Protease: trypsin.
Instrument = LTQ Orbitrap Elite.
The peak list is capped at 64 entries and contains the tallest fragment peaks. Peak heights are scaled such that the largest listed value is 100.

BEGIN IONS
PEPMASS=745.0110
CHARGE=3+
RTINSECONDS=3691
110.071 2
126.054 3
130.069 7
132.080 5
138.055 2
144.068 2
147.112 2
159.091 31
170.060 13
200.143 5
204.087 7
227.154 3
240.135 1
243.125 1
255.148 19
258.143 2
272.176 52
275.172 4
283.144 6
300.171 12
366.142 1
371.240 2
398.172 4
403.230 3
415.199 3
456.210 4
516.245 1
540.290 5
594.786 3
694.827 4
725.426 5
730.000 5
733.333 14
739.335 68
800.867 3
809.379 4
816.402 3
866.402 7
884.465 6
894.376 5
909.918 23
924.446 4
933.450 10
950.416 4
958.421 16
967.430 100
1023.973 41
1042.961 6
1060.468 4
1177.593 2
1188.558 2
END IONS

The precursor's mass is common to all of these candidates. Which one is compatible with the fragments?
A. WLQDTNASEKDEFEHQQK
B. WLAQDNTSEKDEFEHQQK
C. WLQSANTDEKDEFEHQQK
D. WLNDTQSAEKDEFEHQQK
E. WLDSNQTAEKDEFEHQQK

Answer: E, WLDSNQTAEKDEFEHQQK.

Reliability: 99%
Ion assignments:
y1	147.112
y2	275.172
y3	403.230
y4	540.290
y6	816.402
y8	1060.468
y9	1188.558
y9²⁺	594.786
y11²⁺	694.827
y13²⁺	809.379
y14²⁺	866.402
y15²⁺	909.918
y16²⁺	967.430
y17²⁺	1023.973
b2	300.171
b3	415.199
y2-NH3	258.143
y13-NH3²⁺	800.867
y16-H2O²⁺	958.421
a2	272.176
precursor-NH3³⁺	739.335
Imm-H	110.071
Imm-W	159.091